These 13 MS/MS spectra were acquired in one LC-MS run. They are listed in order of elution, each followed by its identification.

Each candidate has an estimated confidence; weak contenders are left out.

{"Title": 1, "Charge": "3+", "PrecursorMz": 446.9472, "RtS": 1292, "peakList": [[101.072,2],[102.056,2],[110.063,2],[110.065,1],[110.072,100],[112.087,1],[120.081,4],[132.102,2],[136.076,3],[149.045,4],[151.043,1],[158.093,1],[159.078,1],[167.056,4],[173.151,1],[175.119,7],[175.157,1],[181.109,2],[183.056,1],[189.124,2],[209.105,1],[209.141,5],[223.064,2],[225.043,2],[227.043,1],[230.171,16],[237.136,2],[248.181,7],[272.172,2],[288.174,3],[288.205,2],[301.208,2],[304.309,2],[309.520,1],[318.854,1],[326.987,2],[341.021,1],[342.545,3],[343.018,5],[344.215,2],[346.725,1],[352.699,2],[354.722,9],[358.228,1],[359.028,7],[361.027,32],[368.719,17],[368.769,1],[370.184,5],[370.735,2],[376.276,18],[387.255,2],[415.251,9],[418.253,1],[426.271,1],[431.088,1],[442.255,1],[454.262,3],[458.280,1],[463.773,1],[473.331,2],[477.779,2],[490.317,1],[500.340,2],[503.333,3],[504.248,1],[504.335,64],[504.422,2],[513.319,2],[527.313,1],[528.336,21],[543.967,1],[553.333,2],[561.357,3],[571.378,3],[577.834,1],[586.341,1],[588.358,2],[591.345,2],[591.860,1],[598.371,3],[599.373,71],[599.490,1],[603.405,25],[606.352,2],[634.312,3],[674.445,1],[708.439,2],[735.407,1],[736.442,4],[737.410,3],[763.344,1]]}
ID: [TMT6plex]-NALAHVGAK[TMT6plex]
Confidence in the match: high, 99%
Precursor mass error: +0.9 ppm
Residues whose order the peaks leave open: G7-A8
Identified fragments:
ion	m/z
imm H	110.072
internal AH-CO	181.109
internal AH	209.105
internal HV-CO	209.141
intact tag	230.171
internal HV	237.136
b1	344.215
b5^2	368.719
y5^2	370.735
y1	376.276
a2	387.255
b2	415.251
b6^2	418.253
a3	500.340
y3	504.335
b3	528.336
a4	571.378
b4	599.373
y4	603.405

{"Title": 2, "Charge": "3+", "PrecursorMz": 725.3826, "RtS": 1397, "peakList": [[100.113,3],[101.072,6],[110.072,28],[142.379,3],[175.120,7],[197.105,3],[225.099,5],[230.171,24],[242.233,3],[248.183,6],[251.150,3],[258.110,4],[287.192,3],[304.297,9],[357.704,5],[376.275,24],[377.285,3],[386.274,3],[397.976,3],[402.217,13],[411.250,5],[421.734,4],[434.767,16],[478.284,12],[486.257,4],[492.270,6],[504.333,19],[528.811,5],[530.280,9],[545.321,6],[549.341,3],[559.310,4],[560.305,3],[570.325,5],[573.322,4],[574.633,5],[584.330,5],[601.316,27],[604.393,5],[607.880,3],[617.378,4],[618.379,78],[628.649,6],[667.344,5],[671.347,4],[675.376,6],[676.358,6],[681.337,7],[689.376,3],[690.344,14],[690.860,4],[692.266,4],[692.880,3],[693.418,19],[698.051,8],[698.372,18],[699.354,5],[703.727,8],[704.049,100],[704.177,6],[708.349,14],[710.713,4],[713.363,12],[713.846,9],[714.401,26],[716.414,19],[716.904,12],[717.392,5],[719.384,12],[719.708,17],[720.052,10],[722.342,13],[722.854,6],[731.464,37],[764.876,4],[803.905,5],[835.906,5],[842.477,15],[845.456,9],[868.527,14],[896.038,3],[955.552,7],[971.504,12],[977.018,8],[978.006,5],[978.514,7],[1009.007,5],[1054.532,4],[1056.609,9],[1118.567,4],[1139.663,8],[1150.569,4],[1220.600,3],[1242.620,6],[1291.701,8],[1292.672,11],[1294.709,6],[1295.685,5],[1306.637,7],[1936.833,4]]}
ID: [TMT6plex]-GDGAALQEM[Oxidation]TSHINQK[TMT6plex]
Confidence in the match: high, 99%
Precursor mass error: +2.6 ppm
Residues whose order the peaks leave open: G3-A4, Q7-E8
Identified fragments:
ion	m/z
imm Q	101.072
imm H	110.072
intact tag	230.171
b1	287.192
y1	376.275
b2	402.217
y5^2	434.767
y6^2	478.284
y2	504.333
y7^2	528.811
b4	530.280
a5	573.322
b5	601.316
y3	618.379
precursor-CH4SO^3	704.049
b6	714.401
precursor-H2O^3	719.384
precursor-NH3^3	719.708
b12^2	722.342
y4	731.464
b14^2	835.906
y5	868.527
y6	955.552
b8	971.504
y7	1056.609
b11-CH4SO	1242.620
b11	1306.637

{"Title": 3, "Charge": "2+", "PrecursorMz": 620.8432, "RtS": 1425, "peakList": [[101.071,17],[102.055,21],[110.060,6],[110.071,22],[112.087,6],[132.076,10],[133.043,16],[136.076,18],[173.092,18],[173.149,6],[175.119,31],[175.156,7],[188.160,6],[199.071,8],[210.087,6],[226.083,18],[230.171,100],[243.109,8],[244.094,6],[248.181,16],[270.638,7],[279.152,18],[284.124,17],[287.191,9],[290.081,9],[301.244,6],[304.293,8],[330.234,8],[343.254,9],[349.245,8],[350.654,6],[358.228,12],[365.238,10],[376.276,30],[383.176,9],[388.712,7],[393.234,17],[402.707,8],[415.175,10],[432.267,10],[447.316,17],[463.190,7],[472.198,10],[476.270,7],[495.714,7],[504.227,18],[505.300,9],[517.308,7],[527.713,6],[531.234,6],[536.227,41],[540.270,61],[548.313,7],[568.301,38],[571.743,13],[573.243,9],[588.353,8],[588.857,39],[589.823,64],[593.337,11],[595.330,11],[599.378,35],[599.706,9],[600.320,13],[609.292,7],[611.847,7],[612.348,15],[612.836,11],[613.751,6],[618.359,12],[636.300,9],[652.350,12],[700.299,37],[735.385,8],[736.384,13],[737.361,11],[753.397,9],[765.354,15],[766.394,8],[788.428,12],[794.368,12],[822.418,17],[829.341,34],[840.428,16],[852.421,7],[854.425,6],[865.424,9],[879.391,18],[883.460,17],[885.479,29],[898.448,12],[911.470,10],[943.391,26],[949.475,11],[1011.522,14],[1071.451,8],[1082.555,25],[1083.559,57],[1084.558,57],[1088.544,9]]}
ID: [TMT6plex]-GAFC[Carbamidomethyl]EAK[TMT6plex]
Confidence in the match: fairly high, 90%
Precursor mass error: +2.5 ppm
Residues whose order the peaks leave open: C4-E5
Identified fragments:
ion	m/z
imm E	102.055
imm C(cam)	133.043
intact tag	230.171
b1	287.191
a2	330.234
b2	358.228
y1	376.276
y2	447.316
b3	505.300
precursor-H2O^2	611.847
y4	736.384
b5	794.368
b6	865.424
y5	883.460

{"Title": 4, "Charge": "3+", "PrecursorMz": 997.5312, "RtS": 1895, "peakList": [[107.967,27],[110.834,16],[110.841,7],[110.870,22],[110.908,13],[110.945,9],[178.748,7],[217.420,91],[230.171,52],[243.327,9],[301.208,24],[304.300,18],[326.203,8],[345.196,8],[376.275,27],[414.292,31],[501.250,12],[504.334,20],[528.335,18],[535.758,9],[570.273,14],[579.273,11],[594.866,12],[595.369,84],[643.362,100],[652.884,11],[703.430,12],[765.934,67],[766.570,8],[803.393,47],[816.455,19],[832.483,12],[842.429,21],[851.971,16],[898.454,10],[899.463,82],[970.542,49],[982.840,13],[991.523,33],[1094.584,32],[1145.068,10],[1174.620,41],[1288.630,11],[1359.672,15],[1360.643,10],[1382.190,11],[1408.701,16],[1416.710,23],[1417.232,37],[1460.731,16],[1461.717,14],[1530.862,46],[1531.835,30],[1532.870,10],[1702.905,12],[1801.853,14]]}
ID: [TMT6plex]-AINDC[Carbamidomethyl]PTSSLATPEDK[TMT6plex]EQAQK[TMT6plex]
Confidence in the match: high, 99%
Precursor mass error: +2.8 ppm
Residues whose order the peaks leave open: P6-L10, P13-E14, Q18-A19
Identified fragments:
ion	m/z
intact tag	230.171
b1	301.208
y1	376.275
b2	414.292
y2	504.334
b3	528.335
y6^2	595.369
b4	643.362
y7^2	652.884
y4	703.430
y9^2	765.934
b5	803.393
y10^2	816.455
y5	832.483
y11^2	851.971
precursor-H2O^3	991.523
y16^2	1094.584
y17^2	1174.620
b10	1288.630
b11	1359.672
b12	1460.731
y9	1530.862
b15	1801.853

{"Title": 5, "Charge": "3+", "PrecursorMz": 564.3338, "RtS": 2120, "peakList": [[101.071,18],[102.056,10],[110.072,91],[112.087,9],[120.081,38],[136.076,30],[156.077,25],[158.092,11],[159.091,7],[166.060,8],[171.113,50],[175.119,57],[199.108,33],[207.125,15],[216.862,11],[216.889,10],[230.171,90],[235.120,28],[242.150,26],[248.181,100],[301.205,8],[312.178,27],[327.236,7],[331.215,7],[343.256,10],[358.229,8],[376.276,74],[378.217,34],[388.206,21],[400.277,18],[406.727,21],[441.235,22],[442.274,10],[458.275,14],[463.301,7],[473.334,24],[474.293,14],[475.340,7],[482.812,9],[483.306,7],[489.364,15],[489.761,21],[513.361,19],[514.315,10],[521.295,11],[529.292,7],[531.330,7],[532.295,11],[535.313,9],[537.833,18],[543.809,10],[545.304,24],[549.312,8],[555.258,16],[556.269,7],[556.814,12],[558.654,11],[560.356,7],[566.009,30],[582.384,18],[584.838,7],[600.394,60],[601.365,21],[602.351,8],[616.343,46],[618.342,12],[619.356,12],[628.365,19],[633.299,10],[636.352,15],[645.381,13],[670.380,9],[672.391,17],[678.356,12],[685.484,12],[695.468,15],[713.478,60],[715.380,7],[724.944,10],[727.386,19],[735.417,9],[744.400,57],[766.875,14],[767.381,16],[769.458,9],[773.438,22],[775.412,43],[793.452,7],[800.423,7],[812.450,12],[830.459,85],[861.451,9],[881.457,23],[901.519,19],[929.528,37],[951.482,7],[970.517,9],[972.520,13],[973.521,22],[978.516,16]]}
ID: [TMT6plex]-GILSLPHQASPVSR
Confidence in the match: high, 99%
Precursor mass error: +3.9 ppm
Residues whose order the peaks leave open: G1-I2, P11-S13
Identified fragments:
ion	m/z
imm Q	101.071
imm H	110.072
imm R-NH3	112.087
y1-NH3	158.092
y1	175.119
intact tag	230.171
b2	400.277
y8^2	441.235
y4	458.275
y9^2	489.761
b3	513.361
y5	545.304
precursor-NH3^3	558.654
b4-H2O	582.384
b4	600.394
y6	616.343
a5	685.484
b5-H2O	695.468
b5	713.478
y7	744.400
y8	881.457
y9	978.516

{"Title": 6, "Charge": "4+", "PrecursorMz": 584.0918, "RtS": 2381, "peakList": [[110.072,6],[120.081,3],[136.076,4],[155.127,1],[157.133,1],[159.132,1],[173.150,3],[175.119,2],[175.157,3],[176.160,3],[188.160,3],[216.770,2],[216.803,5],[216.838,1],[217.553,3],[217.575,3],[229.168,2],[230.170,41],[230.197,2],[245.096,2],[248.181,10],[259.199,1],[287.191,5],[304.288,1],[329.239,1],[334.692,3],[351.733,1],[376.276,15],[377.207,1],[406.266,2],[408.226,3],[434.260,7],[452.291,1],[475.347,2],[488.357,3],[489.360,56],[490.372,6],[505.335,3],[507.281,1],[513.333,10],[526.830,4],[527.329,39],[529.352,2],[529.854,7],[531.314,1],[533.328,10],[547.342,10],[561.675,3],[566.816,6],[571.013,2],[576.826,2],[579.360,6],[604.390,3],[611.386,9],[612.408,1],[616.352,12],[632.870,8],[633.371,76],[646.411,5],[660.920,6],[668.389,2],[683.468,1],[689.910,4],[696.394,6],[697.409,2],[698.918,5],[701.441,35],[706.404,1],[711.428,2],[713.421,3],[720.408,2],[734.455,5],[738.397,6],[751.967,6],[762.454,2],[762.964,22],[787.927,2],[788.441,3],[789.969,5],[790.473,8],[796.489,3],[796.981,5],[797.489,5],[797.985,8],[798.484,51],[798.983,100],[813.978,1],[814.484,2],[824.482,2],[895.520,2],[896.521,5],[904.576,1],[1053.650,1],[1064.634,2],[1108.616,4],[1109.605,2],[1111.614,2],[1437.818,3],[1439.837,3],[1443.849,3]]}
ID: [TMT6plex]-VK[TMT6plex]DSEDVPM[Oxidation]VLVGNK[TMT6plex]
Confidence in the match: fairly high, 90%
Precursor mass error: +4.3 ppm
Residues whose order the peaks leave open: K2-D6, P8-M9, G13-N14
Identified fragments:
ion	m/z
intact tag	230.170
b1	329.239
y1	376.276
y3	547.342
b6^2	566.816
b7^2	616.352
y4	646.411
b9^2	738.397
b10^2	787.927

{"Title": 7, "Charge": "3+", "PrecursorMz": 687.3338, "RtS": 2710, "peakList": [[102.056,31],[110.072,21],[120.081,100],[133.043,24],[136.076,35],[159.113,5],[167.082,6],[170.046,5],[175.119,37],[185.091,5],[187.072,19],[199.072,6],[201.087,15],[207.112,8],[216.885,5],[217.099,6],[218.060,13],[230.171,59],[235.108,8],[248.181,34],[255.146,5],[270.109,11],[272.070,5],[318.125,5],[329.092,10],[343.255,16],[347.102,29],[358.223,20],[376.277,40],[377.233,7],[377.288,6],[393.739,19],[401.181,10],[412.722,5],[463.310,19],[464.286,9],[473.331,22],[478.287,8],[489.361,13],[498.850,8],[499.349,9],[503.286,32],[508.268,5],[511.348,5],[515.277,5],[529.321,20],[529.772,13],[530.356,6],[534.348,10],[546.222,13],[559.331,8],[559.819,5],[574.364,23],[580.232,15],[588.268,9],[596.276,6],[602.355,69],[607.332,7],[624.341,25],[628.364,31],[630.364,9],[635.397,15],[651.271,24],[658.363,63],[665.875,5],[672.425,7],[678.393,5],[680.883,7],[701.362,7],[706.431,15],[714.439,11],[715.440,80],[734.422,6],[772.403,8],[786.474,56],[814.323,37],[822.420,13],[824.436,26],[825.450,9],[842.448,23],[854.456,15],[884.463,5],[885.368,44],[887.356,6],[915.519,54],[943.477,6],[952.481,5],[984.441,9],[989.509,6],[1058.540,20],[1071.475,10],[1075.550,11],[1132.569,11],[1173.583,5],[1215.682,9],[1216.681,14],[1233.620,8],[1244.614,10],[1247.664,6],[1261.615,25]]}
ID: [TMT6plex]-AIDEPSFSVAYANMC[Carbamidomethyl]R
Confidence in the match: high, 98%
Precursor mass error: +4.4 ppm
Residues whose order the peaks leave open: A1-D3, P5-S6, A10-Y11, N13-C15
Identified fragments:
ion	m/z
imm E	102.056
imm F	120.081
imm C(cam)	133.043
imm Y	136.076
y1	175.119
intact tag	230.171
y2-NH3	318.125
b3	529.321
y4	580.232
a4	630.364
y5	651.271
b4	658.363
b6-H2O	824.436
b6	842.448
y7	885.368
y8	984.441
b7	989.509
b8-H2O	1058.540
y9	1071.475

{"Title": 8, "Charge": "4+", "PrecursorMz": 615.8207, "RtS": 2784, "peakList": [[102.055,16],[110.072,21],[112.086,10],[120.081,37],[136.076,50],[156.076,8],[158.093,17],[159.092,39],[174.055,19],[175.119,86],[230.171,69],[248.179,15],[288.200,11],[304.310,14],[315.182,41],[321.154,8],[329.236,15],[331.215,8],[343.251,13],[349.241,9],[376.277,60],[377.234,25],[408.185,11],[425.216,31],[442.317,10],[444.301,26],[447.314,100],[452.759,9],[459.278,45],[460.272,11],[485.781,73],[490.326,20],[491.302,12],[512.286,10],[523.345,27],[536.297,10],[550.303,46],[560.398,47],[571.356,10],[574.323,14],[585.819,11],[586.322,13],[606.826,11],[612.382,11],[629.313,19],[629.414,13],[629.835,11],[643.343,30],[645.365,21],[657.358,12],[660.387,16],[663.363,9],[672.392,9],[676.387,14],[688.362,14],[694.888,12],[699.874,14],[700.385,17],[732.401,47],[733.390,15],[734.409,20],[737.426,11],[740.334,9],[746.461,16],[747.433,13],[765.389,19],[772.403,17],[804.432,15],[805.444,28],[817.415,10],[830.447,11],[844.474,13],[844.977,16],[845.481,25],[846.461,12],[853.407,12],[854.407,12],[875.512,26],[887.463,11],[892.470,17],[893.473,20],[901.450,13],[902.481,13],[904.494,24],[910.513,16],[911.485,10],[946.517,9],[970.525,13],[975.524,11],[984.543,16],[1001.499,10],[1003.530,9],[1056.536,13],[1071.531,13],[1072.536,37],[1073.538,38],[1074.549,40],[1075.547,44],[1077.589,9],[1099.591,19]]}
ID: [TMT6plex]-TQPTDEEM[Oxidation]LFIYSHFK[TMT6plex]
Confidence in the match: high, 99%
Precursor mass error: +3.6 ppm
Residues whose order the peaks leave open: P3-D5, E7-L9, S13-H14
Identified fragments:
ion	m/z
imm E	102.055
imm H	110.072
imm F	120.081
imm Y	136.076
intact tag	230.171
b1	331.215
y1	376.277
b2	459.278
y6^2	512.286
y2	523.345
y7^2	585.819
y7^2 iso1	586.322
y4	747.433
b5	772.403
y5-H2O	892.470
y5-NH3	893.473
b6	901.450
y5	910.513
y14^2	1001.499
y15-H2O^2	1056.536

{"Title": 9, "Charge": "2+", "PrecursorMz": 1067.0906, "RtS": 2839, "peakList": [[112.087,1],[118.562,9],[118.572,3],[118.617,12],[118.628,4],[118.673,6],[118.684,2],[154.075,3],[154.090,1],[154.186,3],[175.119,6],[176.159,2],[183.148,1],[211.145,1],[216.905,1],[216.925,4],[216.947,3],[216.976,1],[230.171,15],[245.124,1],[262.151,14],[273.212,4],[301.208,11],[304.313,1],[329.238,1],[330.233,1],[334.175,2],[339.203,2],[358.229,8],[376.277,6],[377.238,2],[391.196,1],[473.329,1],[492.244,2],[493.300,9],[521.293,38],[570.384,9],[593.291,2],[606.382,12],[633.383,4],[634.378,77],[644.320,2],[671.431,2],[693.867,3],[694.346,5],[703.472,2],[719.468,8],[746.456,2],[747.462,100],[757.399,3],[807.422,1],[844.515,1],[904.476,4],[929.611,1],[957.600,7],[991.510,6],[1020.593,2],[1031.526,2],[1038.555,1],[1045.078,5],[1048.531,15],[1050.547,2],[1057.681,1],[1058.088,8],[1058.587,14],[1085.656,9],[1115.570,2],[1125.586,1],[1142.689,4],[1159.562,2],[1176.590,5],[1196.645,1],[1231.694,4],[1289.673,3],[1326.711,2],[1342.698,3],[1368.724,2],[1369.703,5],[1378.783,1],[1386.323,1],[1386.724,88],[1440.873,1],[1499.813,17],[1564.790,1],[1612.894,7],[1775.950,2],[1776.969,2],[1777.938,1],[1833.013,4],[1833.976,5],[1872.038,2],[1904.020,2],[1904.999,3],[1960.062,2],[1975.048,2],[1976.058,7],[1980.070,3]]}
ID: [TMT6plex]-AGYIIPLQGPSLTTTESR
Confidence in the match: high, 99%
Precursor mass error: -0.6 ppm
Residues whose order the peaks leave open: P10-S11, L12-T13
Identified fragments:
ion	m/z
imm R-NH3	112.087
y1	175.119
internal IP-CO	183.148
internal IP	211.145
intact tag	230.171
y2-NH3	245.124
y2	262.151
a1	273.212
b1	301.208
a2	330.233
internal GYI	334.175
internal PLQ	339.203
b2	358.229
y3	391.196
y4	492.244
a3	493.300
b3	521.293
y5	593.291
a4	606.382
b4	634.378
y13^2	693.867
a5	719.468
b5	747.462
y7	807.422
b6	844.515
a7	929.611
b7	957.600
y9	991.510
y10	1048.531
precursor-H2O^2	1058.088
precursor-NH3^2	1058.587
b8	1085.656
b9	1142.689
y11-NH3	1159.562
y11	1176.590
y12	1289.673
y13-H2O	1368.724
y13-NH3	1369.703
y13	1386.724
y14	1499.813
y15	1612.894
y16	1775.950
b16	1872.038

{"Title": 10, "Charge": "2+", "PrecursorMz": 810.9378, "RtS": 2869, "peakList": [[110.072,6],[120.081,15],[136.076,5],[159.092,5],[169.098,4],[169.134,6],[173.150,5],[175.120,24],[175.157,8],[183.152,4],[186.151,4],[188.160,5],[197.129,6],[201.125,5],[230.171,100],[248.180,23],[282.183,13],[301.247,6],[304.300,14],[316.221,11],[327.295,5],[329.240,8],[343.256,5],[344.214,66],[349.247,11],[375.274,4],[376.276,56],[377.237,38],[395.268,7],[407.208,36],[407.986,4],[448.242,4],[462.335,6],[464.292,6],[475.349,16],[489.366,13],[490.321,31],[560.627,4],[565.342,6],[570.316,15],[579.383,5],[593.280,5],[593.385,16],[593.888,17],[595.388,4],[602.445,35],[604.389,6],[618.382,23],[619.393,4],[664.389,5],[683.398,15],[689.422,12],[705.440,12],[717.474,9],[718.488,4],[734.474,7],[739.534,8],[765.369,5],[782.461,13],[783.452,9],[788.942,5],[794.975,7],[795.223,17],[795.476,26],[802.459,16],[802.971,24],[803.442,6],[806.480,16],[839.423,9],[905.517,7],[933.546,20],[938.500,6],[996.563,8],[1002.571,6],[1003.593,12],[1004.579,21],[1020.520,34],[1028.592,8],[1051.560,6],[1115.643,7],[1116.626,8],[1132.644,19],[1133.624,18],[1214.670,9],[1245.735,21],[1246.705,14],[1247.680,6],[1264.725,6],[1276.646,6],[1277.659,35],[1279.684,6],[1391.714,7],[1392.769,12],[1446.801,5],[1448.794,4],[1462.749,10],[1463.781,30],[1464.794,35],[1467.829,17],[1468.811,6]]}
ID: [TMT6plex]-NPEIVFVADMTR
Confidence in the match: high, 99%
Precursor mass error: +4.1 ppm
Residues whose order the peaks leave open: P2-E3, F6-V7, A8-D9, M10-T11
Identified fragments:
ion	m/z
imm F	120.081
y1	175.120
intact tag	230.171
a1	316.221
b1	344.214
y3	407.208
b3	570.316
y5	593.280
b4	683.398
b5	782.461
y7	839.423
b7	1028.592
y9	1051.560
b9	1214.670
y11	1277.659
Apparently also in the isolation window: [TMT6plex]-FIQASEDLLK[TMT6plex], 2+, precursor 811.48. Ions: y1 376.276, b2 490.321, y3 602.445, b3 618.382, b4 689.422, y4 717.474, y6 933.546, b7 1020.520, y8 1132.644, y9 1245.735

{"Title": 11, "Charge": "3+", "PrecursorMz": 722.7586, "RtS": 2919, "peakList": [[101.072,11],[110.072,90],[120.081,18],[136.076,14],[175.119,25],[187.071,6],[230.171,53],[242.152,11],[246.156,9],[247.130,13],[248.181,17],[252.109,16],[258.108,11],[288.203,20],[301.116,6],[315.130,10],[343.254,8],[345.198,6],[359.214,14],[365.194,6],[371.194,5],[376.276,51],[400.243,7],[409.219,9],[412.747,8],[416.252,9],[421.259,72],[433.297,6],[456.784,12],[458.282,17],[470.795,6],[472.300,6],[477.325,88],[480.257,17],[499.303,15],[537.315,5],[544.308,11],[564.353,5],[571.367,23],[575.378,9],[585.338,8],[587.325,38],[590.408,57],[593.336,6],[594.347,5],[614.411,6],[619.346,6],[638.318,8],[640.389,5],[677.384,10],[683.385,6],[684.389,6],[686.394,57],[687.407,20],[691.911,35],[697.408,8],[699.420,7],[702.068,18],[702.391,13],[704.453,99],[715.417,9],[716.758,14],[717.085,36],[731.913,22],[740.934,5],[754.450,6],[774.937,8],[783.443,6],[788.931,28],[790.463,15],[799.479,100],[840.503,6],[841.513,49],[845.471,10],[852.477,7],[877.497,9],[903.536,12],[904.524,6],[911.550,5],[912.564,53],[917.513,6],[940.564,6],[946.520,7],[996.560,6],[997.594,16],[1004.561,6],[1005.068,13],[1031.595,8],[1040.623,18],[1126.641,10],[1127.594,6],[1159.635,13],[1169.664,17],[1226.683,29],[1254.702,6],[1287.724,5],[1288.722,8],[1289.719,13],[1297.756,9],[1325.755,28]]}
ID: [TMT6plex]-ELDVIIQEGVHNITK[TMT6plex]
Confidence in the match: high, 99%
Precursor mass error: +3.6 ppm
Residues whose order the peaks leave open: none
Identified fragments:
ion	m/z
imm Q	101.072
imm H	110.072
internal EG	187.071
intact tag	230.171
internal IQ	242.152
internal HN	252.109
internal QE	258.108
internal QEG	315.130
b1	359.214
internal HNI	365.194
internal IQE	371.194
y1	376.276
y5-NH3^2	412.747
y5^2	421.259
y6^2	470.795
b2	472.300
y2	477.325
y7^2	499.303
b3	587.325
y3	590.408
y9-NH3^2	619.346
y10^2	684.389
b4	686.394
y4	704.453
precursor-H2O^3	716.758
precursor-NH3^3	717.085
b11^2	731.913
y11^2	740.934
b12^2	788.931
y12^2	790.463
b5	799.479
y5	841.513
b13^2	845.471
y14^2	904.524
b6	912.564
y7	997.594
b7	1040.623
y8	1126.641
b8	1169.664
b9	1226.683
y9	1254.702
a10	1297.756
b10	1325.755

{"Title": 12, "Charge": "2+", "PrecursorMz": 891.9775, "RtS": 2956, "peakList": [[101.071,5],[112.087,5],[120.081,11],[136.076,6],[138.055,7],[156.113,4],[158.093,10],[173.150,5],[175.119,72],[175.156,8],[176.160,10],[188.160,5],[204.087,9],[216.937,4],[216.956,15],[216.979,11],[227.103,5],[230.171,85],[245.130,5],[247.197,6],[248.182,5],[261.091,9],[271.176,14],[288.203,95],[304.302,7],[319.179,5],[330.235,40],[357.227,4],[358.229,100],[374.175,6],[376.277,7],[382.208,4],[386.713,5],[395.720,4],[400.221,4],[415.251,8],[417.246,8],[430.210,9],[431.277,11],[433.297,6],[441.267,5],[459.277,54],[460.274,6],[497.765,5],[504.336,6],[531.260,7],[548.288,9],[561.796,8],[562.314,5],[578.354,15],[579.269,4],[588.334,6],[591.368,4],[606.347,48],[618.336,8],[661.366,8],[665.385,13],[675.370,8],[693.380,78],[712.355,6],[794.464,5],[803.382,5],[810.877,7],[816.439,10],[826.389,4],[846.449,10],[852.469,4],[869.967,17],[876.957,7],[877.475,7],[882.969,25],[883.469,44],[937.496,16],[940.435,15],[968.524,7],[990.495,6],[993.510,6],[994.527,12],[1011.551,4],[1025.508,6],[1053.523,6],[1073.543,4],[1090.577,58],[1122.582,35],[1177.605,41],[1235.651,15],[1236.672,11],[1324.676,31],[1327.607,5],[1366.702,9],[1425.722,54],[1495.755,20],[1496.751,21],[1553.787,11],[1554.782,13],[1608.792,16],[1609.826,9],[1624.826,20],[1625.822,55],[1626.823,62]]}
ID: [TMT6plex]-QTFSPFGQIMEIR
Confidence in the match: high, 99%
Precursor mass error: +3.8 ppm
Residues whose order the peaks leave open: none
Identified fragments:
ion	m/z
imm Q	101.071
imm R-NH3	112.087
imm F	120.081
y1-NH3	158.093
y1	175.119
intact tag	230.171
internal PF	245.130
internal ME	261.091
y2-NH3	271.176
y2	288.203
a1	330.235
b1	358.229
internal IME	374.175
y3-NH3	400.221
y3	417.246
internal PFGQ	430.210
a2	431.277
b2-H2O	441.267
b2	459.277
y4-NH3	531.260
y4	548.288
a3	578.354
b3-H2O	588.334
b3	606.347
y5	661.366
a4	665.385
b4-H2O	675.370
b4	693.380
y7	846.449
precursor-H2O^2	882.969
precursor-NH3^2	883.469
b6	937.496
y8	993.510
b7	994.527
y9-NH3	1073.543
y9	1090.577
b8	1122.582
y10	1177.605
b9	1235.651
y11	1324.676
b10	1366.702
y12	1425.722
b11	1495.755
b11 iso1	1496.751

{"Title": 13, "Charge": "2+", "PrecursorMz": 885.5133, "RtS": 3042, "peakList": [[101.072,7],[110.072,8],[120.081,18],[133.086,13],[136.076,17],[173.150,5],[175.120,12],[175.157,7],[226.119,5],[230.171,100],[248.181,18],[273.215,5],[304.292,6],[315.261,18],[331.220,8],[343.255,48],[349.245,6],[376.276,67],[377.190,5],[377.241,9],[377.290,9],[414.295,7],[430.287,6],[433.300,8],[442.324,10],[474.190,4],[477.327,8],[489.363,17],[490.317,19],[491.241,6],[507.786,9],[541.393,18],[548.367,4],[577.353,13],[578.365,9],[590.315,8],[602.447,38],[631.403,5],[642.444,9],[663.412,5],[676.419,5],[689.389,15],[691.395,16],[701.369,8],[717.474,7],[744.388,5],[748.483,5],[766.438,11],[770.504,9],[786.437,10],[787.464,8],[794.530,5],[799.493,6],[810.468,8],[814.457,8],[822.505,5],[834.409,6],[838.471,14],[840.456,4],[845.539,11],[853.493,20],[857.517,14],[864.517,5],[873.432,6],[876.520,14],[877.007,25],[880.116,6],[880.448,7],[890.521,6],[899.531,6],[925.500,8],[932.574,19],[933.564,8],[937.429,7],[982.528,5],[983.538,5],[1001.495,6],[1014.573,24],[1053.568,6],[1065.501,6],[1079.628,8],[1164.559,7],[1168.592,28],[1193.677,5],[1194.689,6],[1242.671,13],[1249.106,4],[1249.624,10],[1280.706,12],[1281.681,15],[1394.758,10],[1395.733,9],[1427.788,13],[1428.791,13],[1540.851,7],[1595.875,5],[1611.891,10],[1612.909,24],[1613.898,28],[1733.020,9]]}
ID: [TMT6plex]-LFSNFSGADLLK[TMT6plex]
Confidence in the match: high, 99%
Precursor mass error: -0.5 ppm
Residues whose order the peaks leave open: none
Identified fragments:
ion	m/z
imm F	120.081
intact tag	230.171
a1	315.261
b1	343.255
y1	376.276
y2	489.363
b2	490.317
b3	577.353
y3	602.447
b4	691.395
y4	717.474
y5-H2O	770.504
b5	838.471
y6	845.539
precursor-H2O^2	876.520
precursor-NH3^2	877.007
b6	925.500
y7	932.574
b7	982.528
b7 iso1	983.538
b8	1053.568
y8	1079.628
b9	1168.592
y9	1193.677
y9 iso1	1194.689
y10	1280.706
b10	1281.681
b11	1394.758
y11	1427.788
y11 iso1	1428.791

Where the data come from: The sample under study is from Rattus norvegicus. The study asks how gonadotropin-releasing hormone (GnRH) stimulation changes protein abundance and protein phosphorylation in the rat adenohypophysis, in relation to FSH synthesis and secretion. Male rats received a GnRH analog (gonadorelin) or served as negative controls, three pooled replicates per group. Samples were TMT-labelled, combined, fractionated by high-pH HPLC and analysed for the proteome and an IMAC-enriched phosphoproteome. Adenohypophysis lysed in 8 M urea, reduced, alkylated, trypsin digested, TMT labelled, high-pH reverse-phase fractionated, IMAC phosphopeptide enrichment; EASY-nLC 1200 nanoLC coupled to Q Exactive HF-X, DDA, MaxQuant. Sample conditions: material: adenohypophysis; multiplexed conditions: negative control and GnRH (gonadorelin) treated. Proteins were cut into peptides with trypsin. Fragmentation by HCD.